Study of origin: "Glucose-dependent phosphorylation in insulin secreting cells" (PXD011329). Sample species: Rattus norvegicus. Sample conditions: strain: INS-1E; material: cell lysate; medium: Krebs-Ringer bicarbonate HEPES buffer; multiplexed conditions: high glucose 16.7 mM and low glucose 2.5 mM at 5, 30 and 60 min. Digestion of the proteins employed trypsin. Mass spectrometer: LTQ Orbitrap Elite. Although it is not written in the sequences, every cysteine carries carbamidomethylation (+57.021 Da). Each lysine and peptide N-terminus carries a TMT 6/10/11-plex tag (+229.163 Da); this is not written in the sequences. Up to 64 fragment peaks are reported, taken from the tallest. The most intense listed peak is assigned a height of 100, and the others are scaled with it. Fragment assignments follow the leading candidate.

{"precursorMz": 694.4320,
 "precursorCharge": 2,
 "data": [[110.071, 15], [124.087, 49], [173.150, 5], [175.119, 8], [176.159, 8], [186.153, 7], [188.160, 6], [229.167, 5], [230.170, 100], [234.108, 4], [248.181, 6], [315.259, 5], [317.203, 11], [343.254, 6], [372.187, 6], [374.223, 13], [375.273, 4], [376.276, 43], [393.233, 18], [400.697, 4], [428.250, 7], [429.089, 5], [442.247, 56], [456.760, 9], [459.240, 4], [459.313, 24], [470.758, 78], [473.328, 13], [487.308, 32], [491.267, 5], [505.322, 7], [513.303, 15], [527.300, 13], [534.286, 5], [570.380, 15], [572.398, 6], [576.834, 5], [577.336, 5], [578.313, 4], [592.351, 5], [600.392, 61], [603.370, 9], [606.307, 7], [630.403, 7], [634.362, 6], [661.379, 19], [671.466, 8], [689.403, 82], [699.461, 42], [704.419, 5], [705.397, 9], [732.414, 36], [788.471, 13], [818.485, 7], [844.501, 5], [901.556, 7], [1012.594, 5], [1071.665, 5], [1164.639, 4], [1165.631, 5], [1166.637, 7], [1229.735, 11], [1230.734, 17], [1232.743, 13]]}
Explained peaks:
230.170,tag ion
317.203,b1
374.223,b2
376.276,y1
459.313,a3
487.308,b3
505.322,y2
572.398,a4
592.351,y3
600.392,b4
671.466,a5
689.403,y4
699.461,b5
788.471,y5
901.556,y6
1012.594,b8
1071.665,y8
Sequence: SGILVPSEK
Confidence: very strong
Close rivals: -
Chemical formula: C57[13C]8H112N12[15N]2O18; Protein: Microtubule-associated protein 2 (Map2, P15146); Location: 1637-1645; Precursor neutral mass: 1386.849 Da